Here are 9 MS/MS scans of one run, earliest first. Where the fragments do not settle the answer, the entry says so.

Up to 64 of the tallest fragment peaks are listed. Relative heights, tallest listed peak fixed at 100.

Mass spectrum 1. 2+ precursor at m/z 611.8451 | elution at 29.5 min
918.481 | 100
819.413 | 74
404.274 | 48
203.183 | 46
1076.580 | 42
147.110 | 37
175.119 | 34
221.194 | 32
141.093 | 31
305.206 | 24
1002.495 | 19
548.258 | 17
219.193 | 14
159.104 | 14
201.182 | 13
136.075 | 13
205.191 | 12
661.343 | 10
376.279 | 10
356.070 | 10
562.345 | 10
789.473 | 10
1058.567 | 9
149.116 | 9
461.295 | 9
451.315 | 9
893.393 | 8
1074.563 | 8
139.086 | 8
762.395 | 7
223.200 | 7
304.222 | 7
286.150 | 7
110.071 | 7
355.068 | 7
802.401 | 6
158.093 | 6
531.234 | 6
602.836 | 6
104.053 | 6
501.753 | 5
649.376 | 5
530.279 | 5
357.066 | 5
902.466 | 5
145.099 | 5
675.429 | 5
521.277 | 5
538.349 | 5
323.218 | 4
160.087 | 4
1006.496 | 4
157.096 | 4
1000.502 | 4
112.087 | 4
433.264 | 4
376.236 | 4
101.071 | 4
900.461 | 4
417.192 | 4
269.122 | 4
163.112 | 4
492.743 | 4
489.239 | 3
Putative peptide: [iTRAQ8plex]-VGTIGGMQR (confident, 99%)
Modifications: an iTRAQ 8-plex tag on the N-terminus | Calculated monoisotopic mass: 1221.6806 Da | Matched intensity: 33% | Peptide ends: one end was not made by the enzyme
Identified fragments: {"y8": 819.413, "b1": 404.274, "y1": 175.119, "y5": 548.258, "y6": 661.343, "a1": 376.279, "b3": 562.345, "b6": 789.473, "b2": 461.295, "y7": 762.395, "y2-NH3": 286.150, "y8-NH3": 802.401, "y1-NH3": 158.093, "y5-NH3": 531.234, "precursor-H2O^2": 602.836, "immonium M": 104.053, "b4": 675.429, "immonium R-NH3": 112.087, "immonium Q": 101.071, "y3-NH3": 417.192}

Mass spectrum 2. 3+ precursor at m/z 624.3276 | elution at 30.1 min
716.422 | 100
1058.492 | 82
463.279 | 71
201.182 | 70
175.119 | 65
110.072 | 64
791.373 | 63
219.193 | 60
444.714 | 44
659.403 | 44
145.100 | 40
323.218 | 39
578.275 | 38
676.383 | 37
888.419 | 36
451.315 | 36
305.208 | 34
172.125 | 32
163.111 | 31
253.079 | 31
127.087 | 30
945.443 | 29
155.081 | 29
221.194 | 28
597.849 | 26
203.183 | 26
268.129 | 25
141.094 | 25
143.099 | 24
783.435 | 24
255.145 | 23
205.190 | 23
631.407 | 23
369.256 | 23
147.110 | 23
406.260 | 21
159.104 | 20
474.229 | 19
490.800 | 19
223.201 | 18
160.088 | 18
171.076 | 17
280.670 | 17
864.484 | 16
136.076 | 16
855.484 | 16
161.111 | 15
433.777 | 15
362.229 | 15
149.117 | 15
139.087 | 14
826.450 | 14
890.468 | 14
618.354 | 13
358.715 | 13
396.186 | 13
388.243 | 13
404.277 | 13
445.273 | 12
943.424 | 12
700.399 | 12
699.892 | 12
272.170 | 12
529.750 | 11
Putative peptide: [iTRAQ8plex]-TGPVGPP[Oxidation]GPP[Oxidation]GFP[Oxidation]GER (leaning, 75%)
Identified fragments: {"b5": 716.422, "y10": 1058.492, "b2": 463.279, "y1": 175.119, "y7": 791.373, "y8^2": 444.714, "b4": 659.403, "y11^2": 578.275, "y8": 888.419, "y9": 945.443, "int GPP[Oxidation]": 268.129, "a4": 631.407, "b1": 406.260, "y4": 474.229, "y7^2": 396.186, "b2-H2O": 445.273, "y10^2": 529.750}

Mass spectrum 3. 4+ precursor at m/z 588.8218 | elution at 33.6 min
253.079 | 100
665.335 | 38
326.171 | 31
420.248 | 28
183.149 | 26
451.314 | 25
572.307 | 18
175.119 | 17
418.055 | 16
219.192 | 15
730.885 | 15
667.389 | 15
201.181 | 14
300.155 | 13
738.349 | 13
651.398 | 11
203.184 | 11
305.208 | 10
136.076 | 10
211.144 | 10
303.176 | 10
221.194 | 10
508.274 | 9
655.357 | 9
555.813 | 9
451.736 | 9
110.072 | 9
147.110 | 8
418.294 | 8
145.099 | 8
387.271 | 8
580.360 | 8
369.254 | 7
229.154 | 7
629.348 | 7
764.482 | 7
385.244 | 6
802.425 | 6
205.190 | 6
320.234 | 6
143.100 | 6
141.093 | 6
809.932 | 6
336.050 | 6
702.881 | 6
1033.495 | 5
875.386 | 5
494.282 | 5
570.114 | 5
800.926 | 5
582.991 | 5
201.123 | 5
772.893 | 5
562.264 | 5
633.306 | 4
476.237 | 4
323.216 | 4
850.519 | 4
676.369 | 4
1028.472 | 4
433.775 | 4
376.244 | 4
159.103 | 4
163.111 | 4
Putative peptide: [iTRAQ8plex]-AHIM[Oxidation]EIQLN[Deamidated]GGTVSEK[iTRAQ8plex] (leaning, 75%)
Identified fragments: {"y1": 451.314, "b7^2": 572.307, "y3": 667.389, "tag ion": 305.208, "b6^2": 508.274, "b5^2": 451.736, "immonium H": 110.072, "y2": 580.360, "b1": 376.244}

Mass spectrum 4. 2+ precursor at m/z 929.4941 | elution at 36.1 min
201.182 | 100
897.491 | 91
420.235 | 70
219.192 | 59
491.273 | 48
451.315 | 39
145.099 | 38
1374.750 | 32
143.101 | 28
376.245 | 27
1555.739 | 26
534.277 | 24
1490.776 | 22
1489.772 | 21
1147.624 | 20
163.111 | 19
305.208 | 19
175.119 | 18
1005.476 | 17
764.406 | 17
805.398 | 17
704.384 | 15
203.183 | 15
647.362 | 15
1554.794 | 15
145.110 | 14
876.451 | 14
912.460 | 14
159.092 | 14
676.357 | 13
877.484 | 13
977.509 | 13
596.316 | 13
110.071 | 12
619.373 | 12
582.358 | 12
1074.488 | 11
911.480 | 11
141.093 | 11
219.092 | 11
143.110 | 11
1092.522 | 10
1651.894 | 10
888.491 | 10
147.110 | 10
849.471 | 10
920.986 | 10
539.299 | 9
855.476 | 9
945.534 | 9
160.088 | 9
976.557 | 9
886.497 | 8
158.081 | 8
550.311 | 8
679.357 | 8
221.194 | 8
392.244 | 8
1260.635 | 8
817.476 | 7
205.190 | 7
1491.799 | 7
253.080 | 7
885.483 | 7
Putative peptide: [iTRAQ8plex]-DGGIGIQGIM[Oxidation]GPP[Oxidation]GPR (leaning, 65%)
Identified fragments: {"precursor-CH4SO^2": 897.491, "b1": 420.235, "y15-CH4SO": 1374.750, "b3": 534.277, "y12-CH4SO": 1147.624, "y1": 175.119, "b5": 704.384, "b4": 647.362, "y10-CH4SO": 977.509, "y6": 596.316, "a4": 619.373, "precursor-NH3^2": 920.986, "y5": 539.299, "b7": 945.534, "a1": 392.244, "b6": 817.476}

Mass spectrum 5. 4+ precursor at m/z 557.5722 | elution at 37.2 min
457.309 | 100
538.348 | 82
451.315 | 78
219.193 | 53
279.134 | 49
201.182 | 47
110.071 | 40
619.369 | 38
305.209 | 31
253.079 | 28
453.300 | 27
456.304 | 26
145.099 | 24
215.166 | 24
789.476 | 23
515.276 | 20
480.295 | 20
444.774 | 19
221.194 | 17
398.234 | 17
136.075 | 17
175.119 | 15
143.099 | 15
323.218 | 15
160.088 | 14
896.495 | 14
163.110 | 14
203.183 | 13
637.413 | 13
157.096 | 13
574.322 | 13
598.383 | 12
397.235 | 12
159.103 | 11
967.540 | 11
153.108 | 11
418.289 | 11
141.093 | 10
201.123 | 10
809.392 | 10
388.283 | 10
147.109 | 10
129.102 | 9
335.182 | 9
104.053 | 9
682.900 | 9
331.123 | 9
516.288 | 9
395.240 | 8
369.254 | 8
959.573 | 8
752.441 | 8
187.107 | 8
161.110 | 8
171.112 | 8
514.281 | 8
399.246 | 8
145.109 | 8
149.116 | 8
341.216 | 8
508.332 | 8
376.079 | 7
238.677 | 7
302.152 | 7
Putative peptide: K[iTRAQ8plex]ADIGVAMGIAGSDVSK[iTRAQ8plex] (leaning, 75%) / [iTRAQ8plex]-KADIGVAMGIAGSDVSK[iTRAQ8plex] (doubtful, 25%)
Identified fragments for the leading candidate: {"y2": 538.348, "y1": 451.315, "b3": 619.369, "tag ion": 305.209, "b5": 789.476, "b7^2": 480.295, "b6^2": 444.774, "y6": 896.495, "y3": 637.413, "b9^2": 574.322, "y7": 967.540, "immonium M": 104.053, "int AGSD": 331.123, "b5^2": 395.240, "b7": 959.573, "y4": 752.441, "int IGVA": 341.216, "int VAM": 302.152}

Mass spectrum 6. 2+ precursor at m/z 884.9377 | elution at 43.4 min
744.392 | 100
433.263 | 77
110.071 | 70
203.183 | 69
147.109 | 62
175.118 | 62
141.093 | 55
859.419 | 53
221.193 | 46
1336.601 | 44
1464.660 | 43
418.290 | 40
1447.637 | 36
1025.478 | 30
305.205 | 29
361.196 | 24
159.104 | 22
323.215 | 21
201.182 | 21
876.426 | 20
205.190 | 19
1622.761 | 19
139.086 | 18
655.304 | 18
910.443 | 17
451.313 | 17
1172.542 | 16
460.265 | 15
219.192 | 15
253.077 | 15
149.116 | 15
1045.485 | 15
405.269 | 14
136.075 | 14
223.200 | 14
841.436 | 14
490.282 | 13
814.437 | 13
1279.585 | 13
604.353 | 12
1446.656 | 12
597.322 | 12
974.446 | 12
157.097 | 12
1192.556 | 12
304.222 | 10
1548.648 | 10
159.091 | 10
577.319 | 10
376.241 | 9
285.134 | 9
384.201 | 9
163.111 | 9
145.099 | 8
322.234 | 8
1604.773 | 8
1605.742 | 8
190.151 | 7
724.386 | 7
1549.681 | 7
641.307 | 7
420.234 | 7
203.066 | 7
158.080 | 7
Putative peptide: [iTRAQ8plex]-QGSFADDFHVWR (confident, 99%)
Modifications: an iTRAQ 8-plex tag on the N-terminus | Calculated monoisotopic mass: 1767.8636 Da | Matched intensity: 46% | Peptide ends: one end was not made by the enzyme
Identified fragments: {"y5": 744.392, "b1": 433.263, "immonium H": 110.071, "y1": 175.118, "y6": 859.419, "y11": 1336.601, "b7": 1025.478, "y2": 361.196, "precursor-NH3^2": 876.426, "b9^2": 655.304, "b6": 910.443, "b8": 1172.542, "y3": 460.265, "y8": 1045.485, "a1": 405.269, "y10": 1279.585, "y4": 597.322, "y7": 974.446, "y9": 1192.556, "immonium W": 159.091, "b3": 577.319, "int FH": 285.134, "int FHV": 384.201, "b4": 724.386}

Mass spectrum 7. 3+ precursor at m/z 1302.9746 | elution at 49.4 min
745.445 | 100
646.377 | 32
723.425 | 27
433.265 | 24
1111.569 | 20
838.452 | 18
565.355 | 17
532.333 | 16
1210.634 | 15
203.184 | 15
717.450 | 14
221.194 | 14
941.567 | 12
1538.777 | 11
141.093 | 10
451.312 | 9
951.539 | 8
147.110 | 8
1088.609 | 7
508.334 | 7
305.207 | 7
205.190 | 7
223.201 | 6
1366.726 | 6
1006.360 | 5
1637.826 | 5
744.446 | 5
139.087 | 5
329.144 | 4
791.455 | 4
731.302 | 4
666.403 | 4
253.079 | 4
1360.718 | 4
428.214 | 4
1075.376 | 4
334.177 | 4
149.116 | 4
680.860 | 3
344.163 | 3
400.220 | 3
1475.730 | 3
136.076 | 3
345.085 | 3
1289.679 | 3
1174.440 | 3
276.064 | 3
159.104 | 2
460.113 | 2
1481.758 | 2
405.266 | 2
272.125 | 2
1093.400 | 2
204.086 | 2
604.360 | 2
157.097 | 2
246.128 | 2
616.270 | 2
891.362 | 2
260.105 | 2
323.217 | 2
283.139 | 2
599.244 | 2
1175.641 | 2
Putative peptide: [iTRAQ8plex]-QVNVPVM[Oxidation]SNADC[Carbamidomethyl]DSVYGIVGDGVVC[Carbamidomethyl]IDGTGGK[iTRAQ8plex] (leaning, 75%)
Identified fragments: {"b4": 745.445, "b3": 646.377, "y5": 723.425, "b1": 433.265, "y8": 1111.569, "y6": 838.452, "y3": 565.355, "b2": 532.333, "y9": 1210.634, "a4": 717.450, "b6": 941.567, "y13": 1538.777, "y1": 451.312, "y7": 951.539, "b7": 1088.609, "y2": 508.334, "y11": 1366.726, "y14": 1637.826, "int VGDG": 329.144, "y4": 666.403, "b10": 1360.718, "int PVM[Oxidation]": 344.163, "b11": 1475.730, "immonium Y": 136.076, "b9": 1289.679, "int DC[Carbamidomethyl]": 276.064, "y12": 1481.758, "a1": 405.266, "int VGD": 272.125, "int VG": 157.097, "int PVM[Oxidation]SNA": 616.270, "int VC[Carbamidomethyl]": 260.105, "b8": 1175.641}

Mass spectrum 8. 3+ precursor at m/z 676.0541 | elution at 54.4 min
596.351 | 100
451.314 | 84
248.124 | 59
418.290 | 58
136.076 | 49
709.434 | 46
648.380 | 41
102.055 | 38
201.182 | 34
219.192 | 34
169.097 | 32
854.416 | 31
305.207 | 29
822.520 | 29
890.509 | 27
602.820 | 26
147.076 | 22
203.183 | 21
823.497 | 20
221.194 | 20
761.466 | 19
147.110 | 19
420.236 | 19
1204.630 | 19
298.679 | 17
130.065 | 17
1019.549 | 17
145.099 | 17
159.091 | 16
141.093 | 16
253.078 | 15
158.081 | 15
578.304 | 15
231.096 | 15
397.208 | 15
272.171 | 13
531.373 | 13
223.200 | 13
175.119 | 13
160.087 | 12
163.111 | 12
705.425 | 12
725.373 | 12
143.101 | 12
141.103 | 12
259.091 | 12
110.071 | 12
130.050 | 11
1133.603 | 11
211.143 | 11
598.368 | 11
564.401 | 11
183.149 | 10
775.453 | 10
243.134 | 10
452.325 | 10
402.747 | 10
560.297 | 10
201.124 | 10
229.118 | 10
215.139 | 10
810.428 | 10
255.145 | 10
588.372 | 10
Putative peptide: [iTRAQ8plex]-LTELEENAIIPLNPR (confident, 99%)
Modifications: an iTRAQ 8-plex tag on the N-terminus | Calculated monoisotopic mass: 2025.1413 Da | Matched intensity: 33% | Peptide ends: one end was not made by the enzyme
Identified fragments: {"y5": 596.351, "b1": 418.290, "y6": 709.434, "b3": 648.380, "immonium E": 102.055, "y7": 822.520, "b5": 890.509, "b4": 761.466, "b8": 1204.630, "y5^2": 298.679, "b6": 1019.549, "y2": 272.171, "y1": 175.119, "b7": 1133.603, "y2-NH3": 255.145}

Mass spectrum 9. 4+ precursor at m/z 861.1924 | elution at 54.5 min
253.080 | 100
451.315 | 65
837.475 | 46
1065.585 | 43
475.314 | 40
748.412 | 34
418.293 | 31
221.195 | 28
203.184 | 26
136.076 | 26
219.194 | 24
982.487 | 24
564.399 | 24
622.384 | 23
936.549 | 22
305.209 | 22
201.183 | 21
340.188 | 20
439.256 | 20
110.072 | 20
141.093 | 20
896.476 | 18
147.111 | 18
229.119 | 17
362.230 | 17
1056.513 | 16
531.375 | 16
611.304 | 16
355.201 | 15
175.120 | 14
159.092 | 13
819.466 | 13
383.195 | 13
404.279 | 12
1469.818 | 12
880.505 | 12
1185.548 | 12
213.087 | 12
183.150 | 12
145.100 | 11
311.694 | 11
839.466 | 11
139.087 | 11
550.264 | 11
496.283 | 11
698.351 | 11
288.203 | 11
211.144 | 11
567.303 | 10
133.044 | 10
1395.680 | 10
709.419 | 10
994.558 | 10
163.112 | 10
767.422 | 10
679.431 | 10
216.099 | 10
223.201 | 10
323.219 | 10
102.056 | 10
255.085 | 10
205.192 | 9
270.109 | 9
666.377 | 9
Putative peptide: [iTRAQ8plex]-GIFSQVEPN[Deamidated]GIIDLSGNPLEC[Carbamidomethyl]GC[Carbamidomethyl]DLK[iTRAQ8plex] (leaning, 70%) / [iTRAQ8plex]-GIFSQVEPNGIIDLSGN[Deamidated]PLEC[Carbamidomethyl]GC[Carbamidomethyl]DLK[iTRAQ8plex] (doubtful, 10%) / [iTRAQ8plex]-GIFSQVEPNGIIDLSGNPLEC[Carbamidomethyl]GC[Carbamidomethyl]DLK[iTRAQ8plex] at M+1 (doubtful, 10%)
Identified fragments for the leading candidate: {"y1": 451.315, "b5": 837.475, "b7": 1065.585, "b2": 475.314, "y2": 564.399, "b3": 622.384, "b6": 936.549, "tag ion": 305.209, "int PLE": 340.188, "y5": 896.476, "b1": 362.230, "y6": 1056.513, "int PN[Deamidated]GIID": 611.304, "b5-H2O": 819.466, "y7": 1185.548, "y4": 839.466, "y9^2": 698.351, "immonium C(cam)": 133.044, "y9": 1395.680, "b4": 709.419, "y3": 679.431, "immonium E": 102.056, "int PN[Deamidated]G": 270.109}

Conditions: The sample material stems from Penaeus vannamei. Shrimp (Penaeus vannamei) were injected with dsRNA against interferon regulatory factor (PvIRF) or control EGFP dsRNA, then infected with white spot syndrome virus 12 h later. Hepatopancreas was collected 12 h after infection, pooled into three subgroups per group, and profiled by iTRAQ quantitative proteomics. Sample conditions: material: hepatopancreas; treatment: white spot syndrome virus infection; time: 12 h post infection. The digest was prepared with trypsin. Acquired on Q Exactive HF.